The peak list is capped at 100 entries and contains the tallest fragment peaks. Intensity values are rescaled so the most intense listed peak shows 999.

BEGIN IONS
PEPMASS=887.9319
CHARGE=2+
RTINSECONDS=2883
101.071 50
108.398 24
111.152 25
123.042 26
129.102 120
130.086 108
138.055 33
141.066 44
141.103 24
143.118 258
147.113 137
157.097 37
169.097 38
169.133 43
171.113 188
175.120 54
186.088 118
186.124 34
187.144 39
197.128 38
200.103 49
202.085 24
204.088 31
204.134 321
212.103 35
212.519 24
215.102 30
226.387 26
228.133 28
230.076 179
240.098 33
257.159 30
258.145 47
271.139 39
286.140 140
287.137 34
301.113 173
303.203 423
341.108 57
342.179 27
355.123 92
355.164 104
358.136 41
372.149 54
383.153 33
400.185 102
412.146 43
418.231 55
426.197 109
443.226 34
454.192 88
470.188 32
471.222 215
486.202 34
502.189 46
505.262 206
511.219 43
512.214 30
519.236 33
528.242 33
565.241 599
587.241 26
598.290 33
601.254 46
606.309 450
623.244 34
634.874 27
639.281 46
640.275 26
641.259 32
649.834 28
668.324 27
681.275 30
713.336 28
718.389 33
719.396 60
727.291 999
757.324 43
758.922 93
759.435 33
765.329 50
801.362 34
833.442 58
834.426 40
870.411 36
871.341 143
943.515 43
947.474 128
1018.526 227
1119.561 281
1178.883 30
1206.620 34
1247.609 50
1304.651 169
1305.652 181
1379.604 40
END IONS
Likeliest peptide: AVDNAGQTANNITSD[+57.0215]VK (less likely) / AVDNAGQTANNITSDVK[+57.0215] (less likely)
Same sequence; the site is what is uncertain.
What each peak is, assuming the first: y5 = 606.31, y10 = 1119.56, a2 = 143.12, y9 = 1018.53, b5 = 471.22, y4 = 505.26, b2 = 171.11, y12 13C = 1305.65, internal-DNA = 301.11, y12 = 1304.65, b3 = 286.14, y1 = 147.11, y8 = 947.47, y1-18 = 129.10, y1-17 = 130.09, b4 = 400.19, b5-17 = 454.19, y6 = 719.40, y7 = 833.44, y3 = 418.23, y11 = 1247.61, imm Q = 101.07, a3 = 258.15, b7-17 = 639.28, b6-17 = 511.22, internal-DNAG = 358.14, a5 = 443.23, internal-GQT = 287.14, b6 = 528.24, b4-17 = 383.15, internal-NNI = 342.18

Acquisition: Material from Chlorella vulgaris was analysed. Sample details: material: whole cells; treatment: spark discharge; extract: pellet; time: directly processed. Proteolysis was carried out with trypsin. Spectra were acquired by HCD fragmentation; the instrument was Q Exactive.